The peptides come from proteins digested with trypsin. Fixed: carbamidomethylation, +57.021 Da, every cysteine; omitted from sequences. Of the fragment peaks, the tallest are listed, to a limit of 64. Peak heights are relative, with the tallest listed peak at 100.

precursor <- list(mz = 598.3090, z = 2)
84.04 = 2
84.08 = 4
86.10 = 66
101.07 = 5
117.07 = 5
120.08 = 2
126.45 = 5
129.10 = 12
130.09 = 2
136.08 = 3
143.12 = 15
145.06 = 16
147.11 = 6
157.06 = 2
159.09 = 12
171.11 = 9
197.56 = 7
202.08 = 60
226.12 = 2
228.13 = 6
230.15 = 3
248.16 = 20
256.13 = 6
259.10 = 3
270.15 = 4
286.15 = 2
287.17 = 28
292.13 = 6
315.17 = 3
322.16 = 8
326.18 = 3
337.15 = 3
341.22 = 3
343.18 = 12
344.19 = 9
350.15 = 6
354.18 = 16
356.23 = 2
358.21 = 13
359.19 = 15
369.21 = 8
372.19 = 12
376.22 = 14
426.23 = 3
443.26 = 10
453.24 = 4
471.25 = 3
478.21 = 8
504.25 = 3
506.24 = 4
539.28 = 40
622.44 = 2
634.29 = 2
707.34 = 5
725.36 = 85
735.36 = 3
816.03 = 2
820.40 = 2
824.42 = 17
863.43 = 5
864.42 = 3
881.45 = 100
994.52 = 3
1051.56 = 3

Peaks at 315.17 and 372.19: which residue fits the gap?
The residue matching the gap of 57.02 is glycine (G), residue mass 57.02.

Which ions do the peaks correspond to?
147.11 y1+ +K
248.16 y2+ +T
376.22 y3+ +Q
539.28 y4+ +Y
725.36 y5+ +W
824.42 y6+ +V
881.45 y7+ +G
1051.56 y9+ +GL
145.06 b2+ +SG
202.08 b3+ +G
315.17 b4+ +L
372.19 b5+ +G
820.40 b8+ +VWY
129.10 y1-H2O+
130.09 y1-NH3+
230.15 y2-H2O+
358.21 y3-H2O+
359.19 y3-NH3+
863.43 y7-H2O+
864.42 y7-NH3+
354.18 b5-H2O+
453.24 b6-H2O+
117.07 a2+
287.17 a4+
344.19 a5+
143.12 internal GL-CO
171.11 internal GL
228.13 internal GGL
286.15 internal VW
292.13 internal YQ
322.16 internal WY-CO
343.18 internal GVW
350.15 internal WY
478.21 internal WYQ
506.24 internal GVWY
84.04 immonium Q-NH3
84.08 immonium K-NH3
86.10 immonium L/I
101.07 immonium Q
136.08 immonium Y
159.09 immonium W

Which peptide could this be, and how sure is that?
SGGLGVWYQTK
Est. probability: 99%

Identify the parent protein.
Mannose-1-phosphate guanyltransferase (SMACR_07787, A0A8S8ZMK7), residues 167 to 177.

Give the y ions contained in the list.
y1, y2, y3, y4, y5, y6, y7 and y9.